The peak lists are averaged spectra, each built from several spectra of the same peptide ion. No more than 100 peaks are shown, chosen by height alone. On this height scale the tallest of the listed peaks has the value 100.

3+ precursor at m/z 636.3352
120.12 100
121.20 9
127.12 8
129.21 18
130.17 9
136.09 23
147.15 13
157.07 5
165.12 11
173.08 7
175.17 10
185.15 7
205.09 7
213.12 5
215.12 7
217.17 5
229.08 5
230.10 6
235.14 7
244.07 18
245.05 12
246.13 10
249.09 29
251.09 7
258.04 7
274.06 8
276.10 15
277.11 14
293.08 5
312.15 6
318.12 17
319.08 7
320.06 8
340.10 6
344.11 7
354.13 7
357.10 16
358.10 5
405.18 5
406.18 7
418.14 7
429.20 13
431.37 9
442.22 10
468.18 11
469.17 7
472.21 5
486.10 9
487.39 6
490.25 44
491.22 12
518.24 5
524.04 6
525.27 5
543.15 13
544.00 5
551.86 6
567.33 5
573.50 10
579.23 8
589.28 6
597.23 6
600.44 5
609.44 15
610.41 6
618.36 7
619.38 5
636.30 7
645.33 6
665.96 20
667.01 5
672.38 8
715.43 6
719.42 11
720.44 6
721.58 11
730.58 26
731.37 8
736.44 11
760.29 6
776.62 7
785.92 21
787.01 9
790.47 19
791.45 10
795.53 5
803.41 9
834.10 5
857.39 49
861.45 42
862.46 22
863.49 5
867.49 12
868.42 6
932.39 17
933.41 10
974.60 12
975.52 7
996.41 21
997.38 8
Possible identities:
1. GDFQELDQIAATKPFVK (prob. 0.99)
Formula: C87H135N21O27
Monoisotopic mass: 1905.9836 Da
Interpreted peaks: 120.12 imm. F, 147.15 y1, 173.08 b2, 246.13 y2, 320.06 b3, 431.37 y8^2+, 490.25 y4, 491.22 y4 iso1, 551.86 y10^2+, 609.44 y11^2+, 618.36 y5, 645.33 b12^2+, 665.96 y12^2+, 719.42 y6, 720.44 y6 iso1, 721.58 y13-18^2+, 730.58 y13^2+, 790.47 y7, 791.45 y7 iso1, 861.45 y8, 862.46 y8 iso1, 974.60 y9, 975.52 y9 iso1

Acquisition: The sample was prepared from Zea mays. Fragmentation by HCD. Fragment masses are of low resolution, good to about 0.5 m/z.